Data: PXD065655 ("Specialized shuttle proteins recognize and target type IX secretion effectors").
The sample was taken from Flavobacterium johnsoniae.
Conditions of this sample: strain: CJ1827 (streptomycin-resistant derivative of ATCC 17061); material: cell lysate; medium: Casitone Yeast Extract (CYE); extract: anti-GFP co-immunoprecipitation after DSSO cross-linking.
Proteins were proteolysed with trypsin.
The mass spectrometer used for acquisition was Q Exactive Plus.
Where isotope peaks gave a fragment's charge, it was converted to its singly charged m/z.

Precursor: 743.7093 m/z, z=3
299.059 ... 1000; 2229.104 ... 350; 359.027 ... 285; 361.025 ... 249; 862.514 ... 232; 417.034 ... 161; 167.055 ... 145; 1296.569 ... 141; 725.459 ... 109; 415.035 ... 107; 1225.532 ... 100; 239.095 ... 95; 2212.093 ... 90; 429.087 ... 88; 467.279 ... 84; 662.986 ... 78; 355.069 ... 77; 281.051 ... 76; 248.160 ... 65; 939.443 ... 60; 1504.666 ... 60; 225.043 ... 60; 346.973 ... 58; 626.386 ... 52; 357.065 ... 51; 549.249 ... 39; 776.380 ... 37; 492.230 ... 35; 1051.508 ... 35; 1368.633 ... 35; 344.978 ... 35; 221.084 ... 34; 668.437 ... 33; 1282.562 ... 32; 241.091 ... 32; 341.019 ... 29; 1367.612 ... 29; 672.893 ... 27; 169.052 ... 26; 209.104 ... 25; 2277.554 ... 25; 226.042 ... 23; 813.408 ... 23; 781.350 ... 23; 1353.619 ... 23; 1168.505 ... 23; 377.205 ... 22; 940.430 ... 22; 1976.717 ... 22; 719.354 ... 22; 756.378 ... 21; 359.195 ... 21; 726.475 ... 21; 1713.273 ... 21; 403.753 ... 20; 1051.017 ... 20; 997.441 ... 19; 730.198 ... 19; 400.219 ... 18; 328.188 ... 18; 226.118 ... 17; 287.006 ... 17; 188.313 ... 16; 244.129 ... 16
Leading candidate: KD(+57.02)VLIVHAAGNDGYNIDETK, very weak; else (+57.02)-KDVLIVHAAGNDGYNIDETK, very weak
The site of the modification is ambiguous.
Explained peaks, taking the likeliest candidate: {"y2": 248.160, "y3-H2O": 359.195, "y3": 377.205, "b3": 400.219, "b8²⁺": 467.279, "y4": 492.230, "b5": 626.386, "y6": 719.354, "b6": 725.459, "b7": 862.514, "y8": 939.443, "y19²⁺": 1051.017, "y10": 1168.505, "y11": 1225.532, "y12": 1296.569, "y13": 1367.612, "y14": 1504.666, "prec": 2229.104}